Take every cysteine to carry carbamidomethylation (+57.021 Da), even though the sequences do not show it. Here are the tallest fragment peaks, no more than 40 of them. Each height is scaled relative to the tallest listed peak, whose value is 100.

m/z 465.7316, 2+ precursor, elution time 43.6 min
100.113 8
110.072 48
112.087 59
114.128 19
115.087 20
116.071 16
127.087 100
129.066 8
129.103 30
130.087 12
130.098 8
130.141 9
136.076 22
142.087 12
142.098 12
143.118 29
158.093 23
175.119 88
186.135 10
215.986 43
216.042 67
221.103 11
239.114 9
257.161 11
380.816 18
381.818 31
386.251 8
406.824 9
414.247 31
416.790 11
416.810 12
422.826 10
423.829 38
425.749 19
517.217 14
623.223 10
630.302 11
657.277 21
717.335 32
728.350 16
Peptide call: TRVGY(ph)VR
Match confidence: unlikely, 25%
Could also be: none of these, likely, 75%
Ion assignments:
175.119 y(1)
517.217 y(3)
414.247 b(4)
657.277 b(5)
158.093 y(1)-NH3
257.161 y(2)-NH3
386.251 a(4)
112.087 Imm-R-NH3
136.076 Imm-Y
216.042 Imm-Y(ph)

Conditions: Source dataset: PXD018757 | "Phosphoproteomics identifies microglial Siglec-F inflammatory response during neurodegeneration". Source species: Mus musculus. Sample conditions: method: TMT labelled, phosphopeptide enrichment, LC-MS/MS; extract: phosphotyrosine enrichment. The peptides come from proteins digested with trypsin. Peptides were fragmented with HCD.